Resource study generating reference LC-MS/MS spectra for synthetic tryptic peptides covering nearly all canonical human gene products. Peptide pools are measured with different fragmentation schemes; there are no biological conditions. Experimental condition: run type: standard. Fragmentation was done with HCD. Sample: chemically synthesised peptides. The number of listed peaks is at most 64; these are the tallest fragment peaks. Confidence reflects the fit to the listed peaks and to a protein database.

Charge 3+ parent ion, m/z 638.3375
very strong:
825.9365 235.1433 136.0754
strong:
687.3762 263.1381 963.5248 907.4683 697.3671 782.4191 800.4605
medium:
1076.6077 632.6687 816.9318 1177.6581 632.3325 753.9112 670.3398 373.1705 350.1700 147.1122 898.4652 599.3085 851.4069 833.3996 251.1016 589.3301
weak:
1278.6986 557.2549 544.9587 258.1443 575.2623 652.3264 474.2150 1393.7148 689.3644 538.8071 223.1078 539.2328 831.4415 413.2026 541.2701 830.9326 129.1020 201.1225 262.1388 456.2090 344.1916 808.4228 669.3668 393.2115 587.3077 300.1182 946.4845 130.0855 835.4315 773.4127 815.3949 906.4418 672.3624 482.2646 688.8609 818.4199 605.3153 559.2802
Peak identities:
  147.11 y_1 +K
  262.14 y_2 +D
  687.38 y_6
  344.19 y_6++
  800.46 y_7 +I
  963.52 y_8 +Y
  482.26 y_8++
  1076.61 y_9 +L
  538.81 y_9++
  1177.66 y_10 +T
  589.33 y_10++
  1278.70 y_11 +T
  1393.71 y_12 +D
  697.37 y_12++
  753.91 y_13++ +L
  782.42 y_14++ +G
  825.94 y_15++ +S
  907.47 y_16++ +Y
  605.32 y_16+++
  263.14 b_2 +VY
  350.17 b_3 +S
  129.10 y_1-H2O
  130.09 y_1-NH3
  669.37 y_6-H2O
  688.86 y_12-NH3++
  773.41 y_14-H2O++
  816.93 y_15-H2O++
  898.47 y_16-H2O++
  235.14 a_2
  632.33 prec-H2O+++
  223.11 internal YS-CO
  251.10 internal YS
  258.14 internal SGL
  373.17 internal SGLD
  541.27 internal PRTAD
  136.08 Imm-Y
  632.67 prec-H2O+++ M+1
Candidates, best first:
#1 VYSGLDTTLYIPRTADK | firm
Formula: C86H137N21O28
Bonds covered: 13 of 16